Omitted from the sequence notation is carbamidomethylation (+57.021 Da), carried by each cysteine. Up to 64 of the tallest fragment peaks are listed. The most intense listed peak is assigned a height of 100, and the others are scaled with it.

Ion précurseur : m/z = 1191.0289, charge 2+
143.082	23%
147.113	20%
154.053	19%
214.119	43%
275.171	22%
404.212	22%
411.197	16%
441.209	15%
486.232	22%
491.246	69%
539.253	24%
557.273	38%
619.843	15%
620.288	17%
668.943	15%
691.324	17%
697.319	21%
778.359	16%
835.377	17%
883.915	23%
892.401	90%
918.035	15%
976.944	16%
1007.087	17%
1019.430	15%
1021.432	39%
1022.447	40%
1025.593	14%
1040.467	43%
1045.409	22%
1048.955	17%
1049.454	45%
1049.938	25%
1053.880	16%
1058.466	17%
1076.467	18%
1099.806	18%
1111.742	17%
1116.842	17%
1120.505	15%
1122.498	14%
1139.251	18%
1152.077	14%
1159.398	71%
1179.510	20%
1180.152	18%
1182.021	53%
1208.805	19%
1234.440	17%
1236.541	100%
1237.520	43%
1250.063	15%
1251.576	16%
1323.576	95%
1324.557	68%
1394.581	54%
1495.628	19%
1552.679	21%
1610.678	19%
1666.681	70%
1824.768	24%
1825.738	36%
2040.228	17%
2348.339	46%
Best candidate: AAAAGSGAGTGGGTASGGTEGGSAESEGAK (very high)
Modified residues: none
Chemical formula: C91H149N31O44
Calculated mass: 2380.0375 Da
Explained intensity: 54%
Observed mass: 2380.043 Da
Residues whose order the peaks leave open: G5-S6, G9-G12, G28-A29
Assignments: y(1) 147.113; y(3) 275.171; y(4) 404.212; y(5) 491.246; y(6) 620.288; y(7) 691.324; y(8) 778.359; y(9) 835.377; y(10) 892.401; y(11) 1021.432; y(12) 1122.498; y(13) 1179.510; y(14) 1236.541; y(15) 1323.576; y(16) 1394.581; y(17) 1495.628; y(18) 1552.679; y(22) 1824.768; y(24)^2 976.944; y(26)^2 1048.955; b(2) 143.082; b(3) 214.119; b(7) 486.232; b(8) 557.273; b(15) 1058.466; b(6)-18 411.197; b(8)-18 539.253; b(10)-18 697.319; b(15)-18 1040.467; precursor-18^2 1182.021

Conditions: The sample was taken from Homo sapiens. Sample details: material: cultured cells; method: SILAC triplex (light, medium, heavy), Q Exactive HCD DDA; mixed cell types: embryonic stem cells, embryonic stem cell-derived MSC, bone marrow-derived MSC; extract: chromatin-bound protein fraction; fraction: 1. Peptides were fragmented with HCD.